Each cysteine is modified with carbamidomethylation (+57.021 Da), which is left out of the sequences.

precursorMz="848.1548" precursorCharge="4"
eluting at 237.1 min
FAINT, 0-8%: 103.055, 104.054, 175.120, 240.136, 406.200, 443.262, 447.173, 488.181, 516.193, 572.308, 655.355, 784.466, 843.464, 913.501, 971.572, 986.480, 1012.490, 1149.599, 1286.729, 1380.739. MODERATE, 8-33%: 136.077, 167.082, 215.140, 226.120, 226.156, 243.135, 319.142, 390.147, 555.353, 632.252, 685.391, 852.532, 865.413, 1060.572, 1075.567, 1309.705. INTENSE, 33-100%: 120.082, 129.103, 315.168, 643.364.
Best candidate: [-17.0265]-QMFGNADMNTFPTFKFEDPKFEVIEKPQA, strong
Calculated monoisotopic mass: 3388.5784 Da
Mass error: +3.4 ppm
Cleavages seen: 12 of 28
Protein match: ATP synthase peripheral stalk subunit F6, mitochondrial (ATP5PF, P18859)
Neutral mass: 3388.590 Da
Peaks accounted for:
y(3)	315.17
y(4)	443.26
y(5)	572.31
y(6)	685.39
y(7)	784.47
y(8)	913.50
y(9)	1060.57
y(11) 2+	643.36
y(18) 2+	1075.57
b(3)	390.15
b(4)	447.17
b(6)	632.25
internal IE-CO	215.14
internal PQ	226.12
internal PK	226.16
internal IE	243.14
internal FGN	319.14
imm. M	104.05
imm. F	120.08

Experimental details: The sample was obtained from Homo sapiens. Sample conditions: material: cell line; strain: IOSE397. Fragmentation was carried out by HCD.